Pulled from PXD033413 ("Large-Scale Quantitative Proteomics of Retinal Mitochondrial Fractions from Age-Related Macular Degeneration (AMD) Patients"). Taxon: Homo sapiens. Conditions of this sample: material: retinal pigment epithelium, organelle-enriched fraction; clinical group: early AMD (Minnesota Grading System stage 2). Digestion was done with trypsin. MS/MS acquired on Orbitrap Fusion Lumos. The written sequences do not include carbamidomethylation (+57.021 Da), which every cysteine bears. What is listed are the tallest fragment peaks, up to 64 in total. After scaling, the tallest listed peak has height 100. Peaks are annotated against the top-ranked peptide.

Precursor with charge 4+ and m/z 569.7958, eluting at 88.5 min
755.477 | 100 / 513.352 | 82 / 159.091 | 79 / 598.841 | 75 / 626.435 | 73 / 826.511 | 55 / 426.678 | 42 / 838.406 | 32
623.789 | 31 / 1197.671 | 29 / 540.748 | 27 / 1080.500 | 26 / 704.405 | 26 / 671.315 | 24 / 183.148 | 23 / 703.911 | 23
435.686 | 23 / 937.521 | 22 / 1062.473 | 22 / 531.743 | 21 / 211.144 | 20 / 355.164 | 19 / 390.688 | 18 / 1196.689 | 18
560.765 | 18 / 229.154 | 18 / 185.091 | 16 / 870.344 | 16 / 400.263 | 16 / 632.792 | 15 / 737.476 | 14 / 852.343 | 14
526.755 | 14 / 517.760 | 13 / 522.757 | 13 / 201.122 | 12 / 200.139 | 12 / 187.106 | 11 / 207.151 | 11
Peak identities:
| m/z | ion |
|---|---|
| 400.263 | y(3) +RPK |
| 513.352 | y(4) +L |
| 626.435 | y(5) +L |
| 755.477 | y(6) +E |
| 826.511 | y(7) +A |
| 1196.689 | y(10) +PSW |
| 598.841 | y(10)^2 |
| 703.911 | y(12)^2 +PL |
| 870.344 | b(8) |
| 435.686 | b(8)^2 |
| 1080.500 | b(10) +PL |
| 540.748 | b(10)^2 |
| 632.792 | b(12)^2 +PS |
| 737.476 | y(6)-H2O |
| 852.343 | b(8)-H2O |
| 426.678 | b(8)-H2O^2 |
| 1062.473 | b(10)-H2O |
| 531.743 | b(10)-H2O^2 |
| 623.789 | b(12)-H2O^2 |
| 183.148 | internal PL-CO |
| 185.091 | internal PS |
| 211.144 | internal PL |
| 159.091 | W immonium |
Suggested sequence: EGTKDSHDPLPSWAELLRPK
Probability correct: 90%
Modifications: none | Matched intensity: 74% | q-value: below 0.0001 | Taxon: Homo sapiens | Measured neutral mass: 2275.154 Da | Residues whose order the peaks leave open: E1-D8, P9-L10, P11-S12, R18-K20